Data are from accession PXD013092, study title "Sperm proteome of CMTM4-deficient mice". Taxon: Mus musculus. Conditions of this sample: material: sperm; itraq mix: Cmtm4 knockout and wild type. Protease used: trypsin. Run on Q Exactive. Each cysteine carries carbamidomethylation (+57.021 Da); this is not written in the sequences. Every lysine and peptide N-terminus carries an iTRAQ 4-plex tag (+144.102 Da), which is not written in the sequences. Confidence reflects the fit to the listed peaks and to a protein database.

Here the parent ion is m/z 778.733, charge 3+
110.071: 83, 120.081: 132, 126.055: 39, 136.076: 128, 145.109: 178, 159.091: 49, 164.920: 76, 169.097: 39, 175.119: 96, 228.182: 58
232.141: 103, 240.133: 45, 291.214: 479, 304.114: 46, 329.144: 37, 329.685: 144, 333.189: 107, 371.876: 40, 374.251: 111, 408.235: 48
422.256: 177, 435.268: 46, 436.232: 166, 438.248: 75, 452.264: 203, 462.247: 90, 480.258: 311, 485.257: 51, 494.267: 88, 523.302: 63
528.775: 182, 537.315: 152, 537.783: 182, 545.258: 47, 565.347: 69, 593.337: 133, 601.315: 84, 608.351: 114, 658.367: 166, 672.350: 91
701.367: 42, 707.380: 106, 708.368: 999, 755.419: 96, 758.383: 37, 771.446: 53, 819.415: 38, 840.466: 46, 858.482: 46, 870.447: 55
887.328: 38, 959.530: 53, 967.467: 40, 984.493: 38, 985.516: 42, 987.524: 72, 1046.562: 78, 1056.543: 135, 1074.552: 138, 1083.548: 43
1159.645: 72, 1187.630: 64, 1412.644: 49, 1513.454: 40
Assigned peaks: 291.214 (y1), 438.248 (y2), 601.315 (y3), 672.350 (y4), 819.415 (y5), 658.367 (b4), 329.685 (b4^2+), 771.446 (b5), 858.482 (b6), 987.524 (b7), 494.267 (b7^2+), 1074.552 (b8), 537.783 (b8^2+), 1187.630 (b9), 758.383 (b12^2+), 374.251 (y2-64), 537.315 (y3-64), 608.351 (y4-64), 755.419 (y5-64), 870.447 (y6-64), 984.493 (y7-64), 840.466 (b6-18), 485.257 (b7-18^2+), 1056.543 (b8-18), 528.775 (b8-18^2+), 959.530 (a7), 1046.562 (a8), 1159.645 (a9), 304.114 (internal SES), 329.144 (internal VND), 120.081 (imm F), 136.076 (imm Y), 145.109 (cleaved tag)
Candidate peptides:
* RLEDLSESIVNDFAYM[Oxidation]K	confident, 99%
PTMs: oxidation on M16; Molecular formula: C97[13C]6H164N24[15N]2O33S; Matched intensity: 50%; Backbone bonds with an ion: 11 of 16; Precursor neutral mass: 2333.177 Da; Stretches of unproven order: R1-D4, V10-D12